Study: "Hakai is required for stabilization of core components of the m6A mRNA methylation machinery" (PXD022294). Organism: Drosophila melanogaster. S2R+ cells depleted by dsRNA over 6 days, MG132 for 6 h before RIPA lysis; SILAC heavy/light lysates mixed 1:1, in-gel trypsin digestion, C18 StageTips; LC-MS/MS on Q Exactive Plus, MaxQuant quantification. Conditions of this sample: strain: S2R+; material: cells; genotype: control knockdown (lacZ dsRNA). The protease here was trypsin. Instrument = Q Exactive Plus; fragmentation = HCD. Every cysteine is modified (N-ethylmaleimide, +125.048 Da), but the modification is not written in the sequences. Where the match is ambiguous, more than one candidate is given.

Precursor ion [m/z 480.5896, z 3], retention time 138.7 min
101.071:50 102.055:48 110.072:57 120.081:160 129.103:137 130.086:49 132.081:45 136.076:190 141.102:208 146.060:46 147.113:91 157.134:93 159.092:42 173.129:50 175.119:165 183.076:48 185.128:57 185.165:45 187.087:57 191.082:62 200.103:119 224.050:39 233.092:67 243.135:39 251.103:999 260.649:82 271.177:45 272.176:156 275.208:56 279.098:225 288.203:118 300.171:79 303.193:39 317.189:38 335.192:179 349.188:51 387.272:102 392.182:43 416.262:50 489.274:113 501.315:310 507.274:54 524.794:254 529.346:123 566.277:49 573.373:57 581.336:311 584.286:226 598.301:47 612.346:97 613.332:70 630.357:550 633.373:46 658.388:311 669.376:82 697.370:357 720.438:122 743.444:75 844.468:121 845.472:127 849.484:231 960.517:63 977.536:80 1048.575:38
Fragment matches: [(147.113, "y_1"), (275.208, "y_2"), (573.373, "y_5"), (720.438, "y_6"), (849.484, "y_7"), (977.536, "y_8"), (489.274, "y_8++"), (1048.575, "y_9"), (524.794, "y_9++"), (581.336, "y_10++"), (279.098, "b_2"), (392.182, "b_3"), (129.103, "y_1-H2O"), (130.086, "y_1-NH3"), (960.517, "y_8-NH3"), (251.103, "a_2"), (101.071, "imm Q"), (102.055, "imm E"), (120.081, "imm F"), (136.076, "imm Y")]
Best hit: DYLAQEFNALKK (confident)
Chemical formula: C66H102N16O20
Calculated monoisotopic mass: 1438.7456 Da
Error: +0.9 ppm
Cleavages seen: 8 of 11
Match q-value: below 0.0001
Precursor neutral mass: 1438.747 Da
Further peaks fit a co-eluting peptide: VLHSM[Oxidation]LLENVLR (3+), giving y_1 175.119, y_2 288.203, y_3 387.272, y_4 501.315, b_5 584.286, y_5 630.357, b_6 697.370, y_6 743.444